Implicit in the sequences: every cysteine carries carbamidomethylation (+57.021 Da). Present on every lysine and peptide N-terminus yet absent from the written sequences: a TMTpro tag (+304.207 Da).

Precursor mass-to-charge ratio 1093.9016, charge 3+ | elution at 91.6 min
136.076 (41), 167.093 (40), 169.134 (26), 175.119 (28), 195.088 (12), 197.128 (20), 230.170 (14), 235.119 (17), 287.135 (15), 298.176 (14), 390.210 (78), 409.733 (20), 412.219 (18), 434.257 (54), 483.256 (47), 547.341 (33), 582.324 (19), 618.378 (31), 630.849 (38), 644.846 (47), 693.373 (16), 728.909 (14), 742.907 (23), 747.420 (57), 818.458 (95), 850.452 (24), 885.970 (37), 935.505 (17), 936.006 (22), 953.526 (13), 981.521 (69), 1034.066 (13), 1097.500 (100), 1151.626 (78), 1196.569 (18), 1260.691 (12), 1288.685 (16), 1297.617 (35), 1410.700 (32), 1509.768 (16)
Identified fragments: y(1) +R = 175.119; y(3) +SQ = 390.210; y(9) = 1097.500; y(10) +V = 1196.569; y(11) +T = 1297.617; y(12) +I = 1410.700; y(13) +V = 1509.768; b(1) +E = 434.257; b(2) +I = 547.341; b(3) +A = 618.378; b(4) +E = 747.420; b(5) +A = 818.458; b(6) +Y = 981.521; b(8) +LG = 1151.626; b(9) +H = 1288.685; b(9)^2 = 644.846; b(10)^2 +P = 693.373; b(11)^2 +V = 742.907; b(13)^2 +TN = 850.452; b(14)^2 +A = 885.970; b(15)^2 +V = 935.505; b(17)-NH3^2 = 1034.066; a(6) = 953.526; a(9) = 1260.691; internal GH-CO = 167.093; internal PV-CO = 169.134; internal GH = 195.088; internal PV = 197.128; internal HP = 235.119; internal TNA = 287.135; internal PVT = 298.176; internal PVTN = 412.219; internal PVTNA = 483.256; internal PVTNAV = 582.324; imm(Y) = 136.076; b(15)^2 13C = 936.006
Interpretation: EIAEAYLGHPVTNAVITVPAYFNDSQR - very high, 99%
PTMs: only the fixed ones
Chemical formula: C142[13C]7H228N36[15N]2O45
Theoretical neutral mass: 3278.6896 Da
Precursor mass error: -2.0 ppm
Backbone bonds with an ion: 18 of 26
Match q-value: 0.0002
Source protein: Heat shock 70 kDa protein 1B (Hspa1b, P0DMW1)
Residues: 129-155
Protein's organism: Rattus norvegicus
Residues the ladder does not order: L7-G8, T12-N13, P19-D24, S25-Q26

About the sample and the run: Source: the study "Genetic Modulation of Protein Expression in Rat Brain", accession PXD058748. Sample source (organism): Rattus norvegicus. Conditions of this sample: material: whole brain. The protease used was trypsin. The spectra come from Orbitrap Fusion, and fragmentation was by HCD.